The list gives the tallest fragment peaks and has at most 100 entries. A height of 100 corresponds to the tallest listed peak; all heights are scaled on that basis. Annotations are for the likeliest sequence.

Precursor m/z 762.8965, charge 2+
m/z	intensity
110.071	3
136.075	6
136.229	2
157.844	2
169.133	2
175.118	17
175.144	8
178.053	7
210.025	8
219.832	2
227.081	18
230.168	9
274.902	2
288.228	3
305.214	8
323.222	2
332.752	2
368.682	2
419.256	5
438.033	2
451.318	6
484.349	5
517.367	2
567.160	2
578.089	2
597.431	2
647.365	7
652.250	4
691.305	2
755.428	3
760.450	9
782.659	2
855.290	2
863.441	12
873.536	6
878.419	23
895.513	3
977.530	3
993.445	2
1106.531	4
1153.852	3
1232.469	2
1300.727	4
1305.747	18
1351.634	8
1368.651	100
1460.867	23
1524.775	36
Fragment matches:
| m/z | ion |
|---|---|
| 175.118 | y1 +R |
| 652.250 | y5 |
| 878.419 | y7 +LI |
| 993.445 | y8 +D |
| 1106.531 | y9 +L |
| 419.256 | b1 +(tmtpro)-N |
| 647.365 | b3 +LD |
| 760.450 | b4 +L |
| 873.536 | b5 +I |
| 1524.775 | prec |
| 305.214 | whole tag |
Putative peptide: (tmtpro)-NLDLIMGC(cam)ER 99%
Mods: a TMTpro tag on the N-terminus and carbamidomethylation on C8
Monoisotopic mass: 1523.7761 Da
Bond coverage: 6 of 9
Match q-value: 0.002
Neutral mass: 1523.778 Da
Order not shown by the fragments: M6-E9

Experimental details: The enzyme used for digestion was trypsin. Mass spectrometer: Orbitrap Exploris 480. Note that fragments of known charge are reported as if singly charged.